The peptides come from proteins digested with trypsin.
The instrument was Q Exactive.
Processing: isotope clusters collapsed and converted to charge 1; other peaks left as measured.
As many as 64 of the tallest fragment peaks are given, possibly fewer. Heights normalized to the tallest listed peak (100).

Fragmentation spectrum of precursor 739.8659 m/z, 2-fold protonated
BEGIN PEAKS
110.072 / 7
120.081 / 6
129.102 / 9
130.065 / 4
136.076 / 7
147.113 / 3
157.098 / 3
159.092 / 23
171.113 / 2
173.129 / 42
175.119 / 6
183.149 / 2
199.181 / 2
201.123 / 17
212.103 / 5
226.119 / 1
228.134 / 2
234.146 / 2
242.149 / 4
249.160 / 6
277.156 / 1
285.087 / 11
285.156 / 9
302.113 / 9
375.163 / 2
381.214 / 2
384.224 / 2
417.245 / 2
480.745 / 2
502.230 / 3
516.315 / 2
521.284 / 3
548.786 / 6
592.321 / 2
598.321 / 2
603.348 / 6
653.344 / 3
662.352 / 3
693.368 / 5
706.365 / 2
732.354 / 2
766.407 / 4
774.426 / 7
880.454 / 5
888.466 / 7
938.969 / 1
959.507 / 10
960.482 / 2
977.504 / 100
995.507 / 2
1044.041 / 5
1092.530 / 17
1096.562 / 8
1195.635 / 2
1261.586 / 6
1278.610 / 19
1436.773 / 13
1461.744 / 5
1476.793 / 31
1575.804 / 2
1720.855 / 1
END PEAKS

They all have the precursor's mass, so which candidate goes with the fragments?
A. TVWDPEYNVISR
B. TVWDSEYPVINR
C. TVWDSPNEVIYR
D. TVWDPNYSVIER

Option D: TVWDPNYSVIER. Matched b and y ions by option: 7 for A, 7 for B, 6 for C and 11 for D.

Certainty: confident
Labelled peaks: immonium Y 136.076 | immonium W 159.092 | a2 173.129 | y1 175.119 | b2 201.123 | internal-PN 212.103 | internal-WD 302.113 | internal-PNY 375.163 | y3 417.245 | y8-NH3(2+) 480.745 | b4 502.230 | y4 516.315 | y5 603.348 | y6 766.407 | y7 880.454 | y8-NH3 960.482 | y8 977.504 | y9 1092.530 | y10-NH3 1261.586 | y10 1278.610